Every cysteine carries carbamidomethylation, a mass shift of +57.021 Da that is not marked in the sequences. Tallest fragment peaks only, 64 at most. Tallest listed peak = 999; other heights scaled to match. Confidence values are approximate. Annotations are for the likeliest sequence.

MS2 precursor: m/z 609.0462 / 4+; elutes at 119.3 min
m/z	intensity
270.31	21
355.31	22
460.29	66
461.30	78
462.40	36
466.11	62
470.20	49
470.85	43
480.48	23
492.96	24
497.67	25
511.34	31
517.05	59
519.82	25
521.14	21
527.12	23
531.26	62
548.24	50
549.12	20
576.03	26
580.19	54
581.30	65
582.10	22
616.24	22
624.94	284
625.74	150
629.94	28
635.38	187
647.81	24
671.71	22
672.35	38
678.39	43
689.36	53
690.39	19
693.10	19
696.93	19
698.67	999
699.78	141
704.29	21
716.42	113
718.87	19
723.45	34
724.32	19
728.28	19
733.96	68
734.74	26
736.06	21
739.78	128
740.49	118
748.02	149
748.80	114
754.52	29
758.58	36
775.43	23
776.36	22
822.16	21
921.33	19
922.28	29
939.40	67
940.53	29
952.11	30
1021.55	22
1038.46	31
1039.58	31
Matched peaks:
624.94,y(10)++
698.67,y(11)++
748.02,y(12)++
952.11,y(15)++
635.38,y(15)+++
716.42,y(17)+++
531.26,b(5)
678.39,b(6)
939.40,b(8)
1038.46,b(9)
739.78,y(18)+++ or y(12)-NH3++
940.53,b(8) M+1
Suggested sequence: DTANEFNM[Oxidation]VFSEIPLRLFHH
How sure: 99%
Other possibilities: n/a
Modifications: oxidation on M8; Elemental formula: C110H161N29O32S; Precursor error: -1.1 ppm; Bond coverage: 6 of 19; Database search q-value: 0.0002; Taxon: Schizosaccharomyces pombe; Precursor neutral mass: 2432.156 Da

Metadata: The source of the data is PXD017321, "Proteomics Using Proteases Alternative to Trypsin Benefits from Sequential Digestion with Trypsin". Sample species: Schizosaccharomyces pombe OY26. Sample details: strain: oy26; material: whole cell lysate; extract: in-gel digest with AspN. The digesting enzyme was Asp-N. Mass spectrometer: LTQ Orbitrap Elite. Fragmentation method: CID. Fragments were measured at unit resolution, so match them within 0.5 m/z.